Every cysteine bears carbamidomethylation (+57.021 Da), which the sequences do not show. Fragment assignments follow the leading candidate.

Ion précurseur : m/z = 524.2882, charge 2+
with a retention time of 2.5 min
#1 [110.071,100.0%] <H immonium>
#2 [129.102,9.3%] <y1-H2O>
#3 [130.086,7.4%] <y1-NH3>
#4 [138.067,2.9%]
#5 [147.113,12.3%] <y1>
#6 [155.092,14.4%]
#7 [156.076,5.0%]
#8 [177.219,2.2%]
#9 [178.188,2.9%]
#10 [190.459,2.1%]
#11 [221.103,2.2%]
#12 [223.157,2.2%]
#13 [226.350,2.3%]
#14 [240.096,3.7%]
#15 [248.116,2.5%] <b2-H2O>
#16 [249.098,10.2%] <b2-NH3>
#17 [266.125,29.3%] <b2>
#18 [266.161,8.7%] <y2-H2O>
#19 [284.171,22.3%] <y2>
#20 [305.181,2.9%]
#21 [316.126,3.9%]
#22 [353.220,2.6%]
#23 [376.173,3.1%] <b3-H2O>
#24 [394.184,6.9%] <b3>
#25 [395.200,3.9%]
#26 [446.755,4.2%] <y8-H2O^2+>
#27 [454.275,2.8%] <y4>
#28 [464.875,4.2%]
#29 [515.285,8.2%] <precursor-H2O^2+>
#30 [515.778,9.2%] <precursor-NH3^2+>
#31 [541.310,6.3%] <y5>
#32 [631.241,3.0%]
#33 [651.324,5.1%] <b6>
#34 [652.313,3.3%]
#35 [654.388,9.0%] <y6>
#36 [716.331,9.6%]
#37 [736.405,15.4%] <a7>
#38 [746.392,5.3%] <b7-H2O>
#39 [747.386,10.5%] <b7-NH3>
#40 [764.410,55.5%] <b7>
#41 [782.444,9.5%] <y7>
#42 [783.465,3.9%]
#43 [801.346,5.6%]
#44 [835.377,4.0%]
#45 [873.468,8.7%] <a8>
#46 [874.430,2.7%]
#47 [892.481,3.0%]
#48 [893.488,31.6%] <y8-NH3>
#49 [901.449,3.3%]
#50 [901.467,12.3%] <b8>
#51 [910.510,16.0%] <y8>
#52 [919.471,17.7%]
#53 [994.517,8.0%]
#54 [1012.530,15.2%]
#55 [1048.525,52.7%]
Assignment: HQQLSGLHK (99%)
Modified residues: none
Molecular formula: C45H74N16O13
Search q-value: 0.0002

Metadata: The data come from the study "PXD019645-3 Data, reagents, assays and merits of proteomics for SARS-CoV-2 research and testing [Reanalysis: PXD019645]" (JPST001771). The sample: material: cells. Digestion of the proteins employed trypsin. Analysis was carried out on Orbitrap Fusion Lumos.